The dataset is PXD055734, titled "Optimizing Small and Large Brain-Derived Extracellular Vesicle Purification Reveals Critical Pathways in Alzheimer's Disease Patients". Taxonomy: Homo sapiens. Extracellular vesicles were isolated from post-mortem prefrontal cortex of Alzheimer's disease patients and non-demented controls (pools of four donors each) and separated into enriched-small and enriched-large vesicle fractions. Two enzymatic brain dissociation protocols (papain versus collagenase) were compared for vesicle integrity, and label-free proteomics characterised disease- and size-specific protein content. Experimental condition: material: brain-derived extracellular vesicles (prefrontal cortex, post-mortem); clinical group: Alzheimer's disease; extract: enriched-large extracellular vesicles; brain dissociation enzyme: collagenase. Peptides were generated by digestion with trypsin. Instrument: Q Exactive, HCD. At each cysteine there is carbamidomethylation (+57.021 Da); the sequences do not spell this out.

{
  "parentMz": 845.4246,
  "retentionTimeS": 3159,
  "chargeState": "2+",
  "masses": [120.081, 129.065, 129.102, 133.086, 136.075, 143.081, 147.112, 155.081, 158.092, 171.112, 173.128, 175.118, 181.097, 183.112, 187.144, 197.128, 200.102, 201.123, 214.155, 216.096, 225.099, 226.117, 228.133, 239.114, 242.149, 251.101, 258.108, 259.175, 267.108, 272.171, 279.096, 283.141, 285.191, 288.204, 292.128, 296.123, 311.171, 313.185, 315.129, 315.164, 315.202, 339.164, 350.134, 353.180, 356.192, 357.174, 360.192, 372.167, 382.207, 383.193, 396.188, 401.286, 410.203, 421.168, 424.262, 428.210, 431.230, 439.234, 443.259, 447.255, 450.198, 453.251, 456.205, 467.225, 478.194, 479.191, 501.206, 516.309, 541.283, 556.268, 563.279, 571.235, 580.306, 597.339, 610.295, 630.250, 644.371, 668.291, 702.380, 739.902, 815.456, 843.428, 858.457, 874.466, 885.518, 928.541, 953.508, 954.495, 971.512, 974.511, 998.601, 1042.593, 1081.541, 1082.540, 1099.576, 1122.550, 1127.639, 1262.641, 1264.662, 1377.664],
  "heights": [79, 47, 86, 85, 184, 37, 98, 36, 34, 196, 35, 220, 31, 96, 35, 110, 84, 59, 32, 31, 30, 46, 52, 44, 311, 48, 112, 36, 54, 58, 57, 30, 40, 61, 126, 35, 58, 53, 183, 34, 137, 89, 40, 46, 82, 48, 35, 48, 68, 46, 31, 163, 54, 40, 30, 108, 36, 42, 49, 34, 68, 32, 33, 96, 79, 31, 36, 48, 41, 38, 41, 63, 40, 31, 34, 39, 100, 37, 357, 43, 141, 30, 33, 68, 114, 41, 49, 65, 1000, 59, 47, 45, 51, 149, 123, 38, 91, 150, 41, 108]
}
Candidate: IGAADYQPTEQDILR
Assignment confidence: 0.99
Chemical formula: C73H116N20O26; Precursor mass error: -1.4 ppm; Bond coverage: 12 of 14; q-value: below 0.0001
Peak labels:
y1 175.118
y2 288.204
y3 401.286
y4 516.309
y5 644.371
y7 874.466
y8 971.512
y9 1099.576
y10 1262.641
y11 1377.664
b2 171.112
b3 242.149
b4 313.185
b5 428.210
y1-NH3 158.092
y8-H2O 953.508
y8-NH3 954.495
y9-NH3 1082.540
y9-H2O++ 541.283
b5-H2O 410.203
a3 214.155
a4 285.191
internal GA 129.065
internal AA 143.081
internal GAA 200.102
internal QP 226.117
internal DY-CO 251.101
internal EQ 258.108
internal DY 279.096
internal YQ 292.128
internal GAAD 315.129
internal ADY 350.134
internal QDI 357.174
internal AADY 421.168
internal QPTE 456.205
internal ADYQ 478.194
internal PTEQD 571.235
Y immonium 136.075